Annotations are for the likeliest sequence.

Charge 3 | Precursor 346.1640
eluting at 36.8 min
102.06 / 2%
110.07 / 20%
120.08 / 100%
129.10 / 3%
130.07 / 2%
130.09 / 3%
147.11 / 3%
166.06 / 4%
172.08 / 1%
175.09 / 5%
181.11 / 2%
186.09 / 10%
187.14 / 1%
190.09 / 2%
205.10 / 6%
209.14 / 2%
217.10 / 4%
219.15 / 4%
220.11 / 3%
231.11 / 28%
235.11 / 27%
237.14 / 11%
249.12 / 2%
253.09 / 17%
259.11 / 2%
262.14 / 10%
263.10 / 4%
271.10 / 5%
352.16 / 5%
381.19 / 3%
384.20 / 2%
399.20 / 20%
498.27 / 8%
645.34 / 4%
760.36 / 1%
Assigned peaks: 147.11 y1 +K, 262.14 y2 +D, 399.20 y3 +H, 498.27 y4 +V, 645.34 y5 +F, 760.36 y6 +D, 129.10 y1-18, 130.09 y1-17, 381.19 y3-18, 259.11 b2-18, 102.06 a1, 249.12 a2, 209.14 int. VH-28, 235.11 int. FD-28, 237.14 int. VH, 253.09 int. HD, 263.10 int. FD, 352.16 int. VHD, 384.20 int. FVH, 110.07 imm(H), 120.08 imm(F)
ID: EFDFVHDK, confident, 99%
Elemental formula: C48H65N11O15
Precursor mass error: +3.9 ppm
Intensity explained: 76%
Bonds covered: 6 of 7
Neutral mass: 1035.470 Da

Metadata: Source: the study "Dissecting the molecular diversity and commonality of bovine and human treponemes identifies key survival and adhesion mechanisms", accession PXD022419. Cell pellets lysed in SDS/DTT with heating and sonication, FASP digestion with trypsin, desalted; nanoLC on a 50 cm C18 column with a 90 min gradient; Q Exactive data-dependent top-10 HCD. Sample details: material: cell pellet. Digestion: trypsin. Source instrument: Q Exactive.